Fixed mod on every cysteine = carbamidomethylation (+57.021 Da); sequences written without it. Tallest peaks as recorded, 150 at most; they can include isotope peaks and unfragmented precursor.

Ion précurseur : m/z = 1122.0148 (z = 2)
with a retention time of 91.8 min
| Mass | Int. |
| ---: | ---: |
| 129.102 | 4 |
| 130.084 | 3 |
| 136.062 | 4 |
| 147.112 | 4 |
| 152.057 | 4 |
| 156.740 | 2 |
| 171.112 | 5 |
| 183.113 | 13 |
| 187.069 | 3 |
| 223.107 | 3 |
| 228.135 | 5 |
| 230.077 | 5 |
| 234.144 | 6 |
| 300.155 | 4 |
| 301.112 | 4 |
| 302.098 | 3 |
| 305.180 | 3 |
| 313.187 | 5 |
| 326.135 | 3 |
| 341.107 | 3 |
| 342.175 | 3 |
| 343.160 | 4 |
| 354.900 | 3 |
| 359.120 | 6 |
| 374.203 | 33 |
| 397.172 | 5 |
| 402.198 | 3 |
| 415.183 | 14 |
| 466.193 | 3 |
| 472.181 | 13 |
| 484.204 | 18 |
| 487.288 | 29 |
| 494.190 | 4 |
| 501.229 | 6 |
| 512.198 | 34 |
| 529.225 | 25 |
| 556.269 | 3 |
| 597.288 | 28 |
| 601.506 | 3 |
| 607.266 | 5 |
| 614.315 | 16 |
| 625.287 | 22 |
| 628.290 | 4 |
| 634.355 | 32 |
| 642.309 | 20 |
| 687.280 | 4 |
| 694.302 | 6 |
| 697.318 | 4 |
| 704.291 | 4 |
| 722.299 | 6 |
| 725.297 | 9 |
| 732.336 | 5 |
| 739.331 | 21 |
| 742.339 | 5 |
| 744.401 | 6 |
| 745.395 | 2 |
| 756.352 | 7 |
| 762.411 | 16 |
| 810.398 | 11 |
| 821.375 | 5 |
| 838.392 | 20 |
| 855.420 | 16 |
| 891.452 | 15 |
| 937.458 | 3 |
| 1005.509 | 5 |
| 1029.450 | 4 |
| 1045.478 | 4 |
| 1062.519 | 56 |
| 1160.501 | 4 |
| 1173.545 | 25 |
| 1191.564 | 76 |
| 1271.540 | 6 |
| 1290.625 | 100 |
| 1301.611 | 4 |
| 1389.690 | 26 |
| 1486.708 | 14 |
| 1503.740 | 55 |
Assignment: LGEDNINVVEGNEQFIS[Phospho]ASK
Conf.: 0.98
Mods: phosphorylation on S17
Chemical formula: C92H148N25O38P
Monoisotopic mass: 2242.0155 Da
Matched intensity: 77%
Bond coverage: 13 of 19
From protein: Serine protease 1 (PRSS1, P00760)
Neutral mass: 2242.015 Da
Order not shown by the fragments: L1-G2, V9-E10, G11-Q14, F15-I16
Explained peaks: y1 = 147.112; y2 = 234.144; y3 = 305.180; y4 = 472.181; y6 = 732.336; y10 = 1160.501; b2 = 171.112; b3 = 300.155; b4 = 415.183; b5 = 529.225; b6 = 642.309; b7 = 756.352; b8 = 855.420; y1-H2O = 129.102; y1-NH3 = 130.084; y4-H3PO4 = 374.203; y5-H3PO4 = 487.288; y6-H3PO4 = 634.355; y7-H3PO4 = 762.411; y8-H3PO4 = 891.452; y9-H3PO4 = 1005.509; y10-H3PO4 = 1062.519; y11-H3PO4 = 1191.564; y11-H2O = 1271.540; y12-H3PO4 = 1290.625; y13-H3PO4 = 1389.690; y14-H3PO4 = 1503.740; b4-H2O = 397.172; b5-NH3 = 512.198; b6-NH3 = 625.287; b7-NH3 = 739.331; b8-NH3 = 838.392; b9-NH3 = 937.458; a5 = 501.229; a6 = 614.315; internal-GE = 187.069; internal-NI = 228.135; internal-DN = 230.077; internal-EGN = 301.112; internal-GED = 302.098; internal-NVV = 313.187; internal-EDN-H2O = 341.107; internal-NIN = 342.175; internal-DNI = 343.160; internal-EDN = 359.120

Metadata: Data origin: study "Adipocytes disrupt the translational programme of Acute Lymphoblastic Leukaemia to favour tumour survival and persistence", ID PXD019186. The sample originates from Homo sapiens. Experimental condition: strain: Nalm-6; material: leukaemia cells isolated from co-culture; health: acute lymphoblastic leukaemia; medium: RPMI 1640 with 10% FBS; extract: phosphopeptides (TiO2 enrichment). Protease used: trypsin. Acquisition was done on Q Exactive.